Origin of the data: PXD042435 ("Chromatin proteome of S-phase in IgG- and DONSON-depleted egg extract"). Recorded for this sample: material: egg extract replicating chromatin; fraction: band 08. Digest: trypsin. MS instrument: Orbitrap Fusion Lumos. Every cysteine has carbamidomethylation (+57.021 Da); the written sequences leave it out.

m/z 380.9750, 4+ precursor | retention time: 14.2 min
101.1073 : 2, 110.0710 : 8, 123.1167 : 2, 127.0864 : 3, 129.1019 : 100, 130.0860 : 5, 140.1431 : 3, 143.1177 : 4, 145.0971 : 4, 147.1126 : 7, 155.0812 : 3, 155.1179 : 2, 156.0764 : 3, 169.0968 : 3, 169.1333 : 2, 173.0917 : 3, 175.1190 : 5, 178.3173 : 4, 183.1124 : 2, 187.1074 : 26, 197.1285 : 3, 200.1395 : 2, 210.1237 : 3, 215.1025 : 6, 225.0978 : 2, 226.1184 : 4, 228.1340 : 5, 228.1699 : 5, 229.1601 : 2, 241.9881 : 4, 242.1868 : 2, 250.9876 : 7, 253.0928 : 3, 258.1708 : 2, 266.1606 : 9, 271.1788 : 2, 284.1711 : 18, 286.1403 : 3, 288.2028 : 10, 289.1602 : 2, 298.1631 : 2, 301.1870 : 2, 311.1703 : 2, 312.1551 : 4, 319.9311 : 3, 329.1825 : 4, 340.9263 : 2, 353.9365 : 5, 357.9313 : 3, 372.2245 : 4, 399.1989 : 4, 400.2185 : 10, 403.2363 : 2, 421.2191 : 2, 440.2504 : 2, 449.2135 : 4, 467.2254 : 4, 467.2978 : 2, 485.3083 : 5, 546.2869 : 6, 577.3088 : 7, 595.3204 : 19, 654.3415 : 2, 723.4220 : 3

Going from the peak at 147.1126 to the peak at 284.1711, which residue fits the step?
They sit 137.0585 apart, and that matches histidine (H) (residue mass 137.0589).

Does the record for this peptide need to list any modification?
No, nothing to report.

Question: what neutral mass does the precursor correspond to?
1519.871 Da, which is the difference m/z − 1.00728 multiplied by 4.

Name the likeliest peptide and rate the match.
IKATAVDVKPVDHK
Reliability: 99%

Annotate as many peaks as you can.
101.1073 is Imm-K | 110.0710 is Imm-H | 129.1019 is y1-H2O+ | 130.0860 is y1-NH3+ | 147.1126 is y1+ | 242.1868 is b2+ | 266.1606 is y2-H2O+ | 284.1711 is y2+ | 286.1403 is int. AVD | 289.1602 is y5-H2O++ | 298.1631 is y5++ | 301.1870 is int. KAT | 312.1551 is int. PVD | 372.2245 is int. KATA | 399.1989 is y3+ | 403.2363 is y7-NH3++ | 440.2504 is int. DVKP | 449.2135 is int. PVDH | 467.2978 is b5-H2O+ | 485.3083 is b5+ | 577.3088 is y5-H2O+ | 595.3204 is y5+ | 723.4220 is y6+